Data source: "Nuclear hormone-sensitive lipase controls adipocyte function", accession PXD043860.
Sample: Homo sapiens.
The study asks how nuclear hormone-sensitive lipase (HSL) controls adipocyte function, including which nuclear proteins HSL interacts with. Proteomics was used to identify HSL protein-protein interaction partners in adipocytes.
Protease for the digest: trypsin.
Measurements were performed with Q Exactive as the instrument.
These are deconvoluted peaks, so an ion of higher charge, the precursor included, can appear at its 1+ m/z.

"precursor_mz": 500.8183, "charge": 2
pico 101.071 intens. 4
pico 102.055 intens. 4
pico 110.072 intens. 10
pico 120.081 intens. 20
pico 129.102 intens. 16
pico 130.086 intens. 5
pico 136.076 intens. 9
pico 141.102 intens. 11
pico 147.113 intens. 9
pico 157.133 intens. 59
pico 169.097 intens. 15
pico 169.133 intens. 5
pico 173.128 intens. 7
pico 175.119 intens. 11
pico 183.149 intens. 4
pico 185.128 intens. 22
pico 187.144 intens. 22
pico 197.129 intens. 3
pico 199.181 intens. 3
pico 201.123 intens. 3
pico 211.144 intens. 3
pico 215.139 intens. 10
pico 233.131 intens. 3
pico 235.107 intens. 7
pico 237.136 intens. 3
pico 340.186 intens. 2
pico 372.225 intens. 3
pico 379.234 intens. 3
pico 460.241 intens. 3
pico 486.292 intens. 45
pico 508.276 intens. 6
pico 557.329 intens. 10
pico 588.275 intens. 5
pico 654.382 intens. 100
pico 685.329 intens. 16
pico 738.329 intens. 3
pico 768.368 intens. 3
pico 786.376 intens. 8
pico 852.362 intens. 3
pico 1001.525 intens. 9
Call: LSTALARLR
Est. probability: 0.60
Peak assignments:
175.12,y1
201.12,b2
486.29,b5
557.33,b6
173.13,a2